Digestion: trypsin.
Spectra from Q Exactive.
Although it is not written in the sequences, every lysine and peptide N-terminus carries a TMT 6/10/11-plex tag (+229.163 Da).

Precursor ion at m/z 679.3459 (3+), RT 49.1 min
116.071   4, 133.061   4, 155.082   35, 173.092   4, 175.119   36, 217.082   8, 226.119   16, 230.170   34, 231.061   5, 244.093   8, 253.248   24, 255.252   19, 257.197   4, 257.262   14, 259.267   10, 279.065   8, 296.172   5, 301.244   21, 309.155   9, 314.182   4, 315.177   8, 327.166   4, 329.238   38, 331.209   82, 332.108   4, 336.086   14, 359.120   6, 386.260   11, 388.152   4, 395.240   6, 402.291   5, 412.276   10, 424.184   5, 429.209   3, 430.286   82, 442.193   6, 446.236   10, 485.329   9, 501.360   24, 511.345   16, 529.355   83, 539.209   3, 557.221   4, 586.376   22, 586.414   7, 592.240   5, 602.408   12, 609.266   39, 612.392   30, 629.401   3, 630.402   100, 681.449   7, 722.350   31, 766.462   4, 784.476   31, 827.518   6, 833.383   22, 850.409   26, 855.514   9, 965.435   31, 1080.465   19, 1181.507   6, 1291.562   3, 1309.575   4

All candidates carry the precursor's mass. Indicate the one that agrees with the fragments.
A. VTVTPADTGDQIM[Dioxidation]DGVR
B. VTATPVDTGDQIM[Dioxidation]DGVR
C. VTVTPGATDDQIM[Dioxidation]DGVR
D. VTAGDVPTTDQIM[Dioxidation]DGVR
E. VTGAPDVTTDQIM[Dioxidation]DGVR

Choice C (VTVTPGATDDQIM[Dioxidation]DGVR). The b and y ion matches total 12 for A, 9 for B, 16 for C, 9 for D and 9 for E.

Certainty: high
Peak labels:
int. PG: 155.08
int. AT: 173.09
y_1: 175.12
int. TD: 217.08
int. PGA: 226.12
intact tag: 230.17
int. DD: 231.06
int. DQ: 244.09
int. M[Dioxidation]D: 279.07
a_1: 301.24
y_3-NH3: 314.18
int. TPGA: 327.17
b_1: 329.24
y_3: 331.21
int. TDD: 332.11
int. M[Dioxidation]DG: 336.09
int. DDQ: 359.12
a_2: 402.29
b_2-H2O: 412.28
y_4-NH3: 429.21
b_2: 430.29
int. PGATD: 442.19
y_4: 446.24
a_3: 501.36
b_3-H2O: 511.35
b_3: 529.36
int. PGATDD: 557.22
y_5-NH3: 592.24
a_4: 602.41
y_5: 609.27
b_4-H2O: 612.39
b_4: 630.40
y_6: 722.35
b_6-H2O: 766.46
b_6: 784.48
a_7: 827.52
y_7-NH3: 833.38
y_7: 850.41
b_7: 855.51
y_8: 965.44
y_9: 1080.47
y_10: 1181.51
y_12-H2O: 1291.56
y_12: 1309.58